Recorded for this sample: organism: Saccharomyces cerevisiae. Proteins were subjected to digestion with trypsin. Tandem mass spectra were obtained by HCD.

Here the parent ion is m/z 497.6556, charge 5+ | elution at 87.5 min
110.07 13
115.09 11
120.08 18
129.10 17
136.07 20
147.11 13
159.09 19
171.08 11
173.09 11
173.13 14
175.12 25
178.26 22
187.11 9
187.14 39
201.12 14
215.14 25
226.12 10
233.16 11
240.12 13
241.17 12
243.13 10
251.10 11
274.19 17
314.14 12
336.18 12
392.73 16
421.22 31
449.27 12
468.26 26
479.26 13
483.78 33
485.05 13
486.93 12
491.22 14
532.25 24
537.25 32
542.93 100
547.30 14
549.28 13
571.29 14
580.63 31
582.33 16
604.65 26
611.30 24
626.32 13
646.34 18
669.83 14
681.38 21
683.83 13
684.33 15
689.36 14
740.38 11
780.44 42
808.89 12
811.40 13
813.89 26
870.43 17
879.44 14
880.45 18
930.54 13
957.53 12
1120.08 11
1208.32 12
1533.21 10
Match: KGDTIWIHDYHLM[Oxidation]LVPQM[Oxidation]VR - 90%
Elemental formula: C112H174N30O30S2
Calculated mass: 2483.2454 Da
Precursor mass error: -1.5 ppm
Intensity explained: 35%
Backbone bonds with an ion: 9 of 19
Stretches of unproven order: K1-H11
Fragment assignments: 110.07 = imm. H | 136.07 = imm. Y | 159.09 = imm. W | 175.12 = y1 | 274.19 = y2 | 421.22 = y3 | 532.25 = y4-NH3 | 542.93 = b13³⁺ | 549.28 = y4 | 580.63 = b14³⁺ | 582.33 = y5-CH4SO | 646.34 = y5 | 683.83 = b11²⁺ | 684.33 = b6-NH3 | 740.38 = b12²⁺ | 813.89 = b13²⁺ | 870.43 = b14²⁺